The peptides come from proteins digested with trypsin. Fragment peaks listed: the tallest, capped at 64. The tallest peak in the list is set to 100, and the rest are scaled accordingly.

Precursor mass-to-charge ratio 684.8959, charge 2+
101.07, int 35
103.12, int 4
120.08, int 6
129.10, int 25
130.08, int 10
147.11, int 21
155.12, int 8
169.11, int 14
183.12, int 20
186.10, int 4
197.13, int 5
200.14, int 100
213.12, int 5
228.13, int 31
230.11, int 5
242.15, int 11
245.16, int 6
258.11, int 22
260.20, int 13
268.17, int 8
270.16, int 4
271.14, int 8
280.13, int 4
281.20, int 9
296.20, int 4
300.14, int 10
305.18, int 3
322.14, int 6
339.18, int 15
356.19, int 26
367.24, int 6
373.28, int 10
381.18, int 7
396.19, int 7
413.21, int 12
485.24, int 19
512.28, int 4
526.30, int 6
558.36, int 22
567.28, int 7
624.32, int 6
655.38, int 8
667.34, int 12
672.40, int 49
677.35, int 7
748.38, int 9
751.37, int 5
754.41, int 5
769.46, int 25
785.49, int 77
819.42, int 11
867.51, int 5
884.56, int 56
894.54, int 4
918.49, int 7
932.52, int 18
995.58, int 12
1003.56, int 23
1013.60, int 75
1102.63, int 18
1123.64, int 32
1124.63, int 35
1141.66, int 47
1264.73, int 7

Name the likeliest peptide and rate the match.
NLQEVLNGQIIK [99%]

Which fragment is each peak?
147.11 y_1
260.20 y_2
373.28 y_3
558.36 y_5
672.40 y_6
785.49 y_7
884.56 y_8
1013.60 y_9
1141.66 y_10
228.13 b_2
356.19 b_3
485.24 b_4
655.38 y_6-NH3
1123.64 y_10-H2O
1124.63 y_10-NH3
567.28 b_5-NH3
200.14 a_2
230.11 internal QE-CO
258.11 internal QE
413.21 internal LNGQ
101.07 Q immonium
Likely also present: APVVAYPELIAAR, charge 2, m/z 685.40; its peaks: b_3 268.17, b_4 367.24, y_7 769.46, y_8 932.52, y_9 1003.56, y_10 1102.63